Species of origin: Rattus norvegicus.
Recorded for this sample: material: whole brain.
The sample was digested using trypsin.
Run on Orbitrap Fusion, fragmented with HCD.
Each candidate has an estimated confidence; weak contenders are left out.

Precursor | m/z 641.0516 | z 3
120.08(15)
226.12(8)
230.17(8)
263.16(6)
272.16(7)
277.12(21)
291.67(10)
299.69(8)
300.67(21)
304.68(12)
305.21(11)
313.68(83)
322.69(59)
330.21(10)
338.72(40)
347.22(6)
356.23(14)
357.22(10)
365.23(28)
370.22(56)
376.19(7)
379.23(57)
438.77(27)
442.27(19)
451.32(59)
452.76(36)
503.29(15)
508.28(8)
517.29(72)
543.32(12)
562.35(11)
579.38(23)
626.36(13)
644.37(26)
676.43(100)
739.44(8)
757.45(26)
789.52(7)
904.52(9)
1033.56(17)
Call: (tmtpro)-HTTIFEVLPQK(tmtpro)
P(correct): 0.99
Modified residues: a TMTpro tag on the N-terminus and a TMTpro tag on K11; Elemental formula: C77[13C]14H147N17[15N]4O23; Precursor mass error: -0.0 ppm; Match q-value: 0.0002; Residues the ladder does not order: none
Fragment assignments:
  120.08 imm F
  226.12 int. PQ
  263.16 b2-18^2
  272.16 b2^2
  277.12 int. FE
  305.21 intact tag
  313.68 b3-18^2
  322.69 b3^2
  330.21 y3-17^2
  338.72 y3^2
  370.22 b4-18^2
  376.19 int. FEV
  379.23 b4^2
  442.27 b1
  451.32 y1
  452.76 b5^2
  508.28 b6-18^2
  517.29 b6^2
  543.32 b2
  562.35 y2-17
  579.38 y2
  626.36 b3-18
  644.37 b3
  676.43 y3
  739.44 b4-18
  757.45 b4
  789.52 y4
  904.52 b5
  1033.56 b6